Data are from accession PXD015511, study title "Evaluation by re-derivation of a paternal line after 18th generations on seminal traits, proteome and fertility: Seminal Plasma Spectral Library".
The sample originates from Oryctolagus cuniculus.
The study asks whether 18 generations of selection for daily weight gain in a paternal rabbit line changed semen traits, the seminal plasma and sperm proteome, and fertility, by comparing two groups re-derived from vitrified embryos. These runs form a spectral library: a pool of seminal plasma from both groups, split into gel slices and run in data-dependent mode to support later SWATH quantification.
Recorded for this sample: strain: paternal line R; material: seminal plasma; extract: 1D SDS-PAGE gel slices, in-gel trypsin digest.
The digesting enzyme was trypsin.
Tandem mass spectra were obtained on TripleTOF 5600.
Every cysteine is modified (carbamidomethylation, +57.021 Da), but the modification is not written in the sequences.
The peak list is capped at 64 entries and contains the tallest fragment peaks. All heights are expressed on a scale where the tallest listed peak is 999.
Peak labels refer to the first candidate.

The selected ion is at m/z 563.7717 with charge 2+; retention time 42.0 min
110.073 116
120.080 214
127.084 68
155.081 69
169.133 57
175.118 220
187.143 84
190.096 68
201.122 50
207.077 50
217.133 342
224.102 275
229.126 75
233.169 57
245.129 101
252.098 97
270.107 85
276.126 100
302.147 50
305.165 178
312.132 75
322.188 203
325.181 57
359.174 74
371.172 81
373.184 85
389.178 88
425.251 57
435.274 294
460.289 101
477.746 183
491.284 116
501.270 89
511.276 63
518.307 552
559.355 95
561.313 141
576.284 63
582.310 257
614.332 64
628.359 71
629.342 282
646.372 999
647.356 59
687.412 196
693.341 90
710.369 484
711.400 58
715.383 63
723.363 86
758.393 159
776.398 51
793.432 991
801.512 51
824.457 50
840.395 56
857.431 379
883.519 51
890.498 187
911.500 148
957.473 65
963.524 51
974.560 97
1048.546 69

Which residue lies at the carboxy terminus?
Arginine, R.

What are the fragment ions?
y(1) (175.118), y(2) (322.188), y(3) (435.274), y(4) (582.310), y(5) (710.369), y(6) (857.431), y(7)^2 (477.746), b(3) (270.107), y(2)-17 (305.165), y(4)-64 (518.307), y(5)-17 (693.341), y(6)-64 (793.432), y(6)-17 (840.395), b(3)-18 (252.098), internal GPF (302.147), F immonium (120.080)

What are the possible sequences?
DGPFQM[Oxidation]LFR (0.99)

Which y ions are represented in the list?
y1, y2, y3, y4, y5, y6 and y7.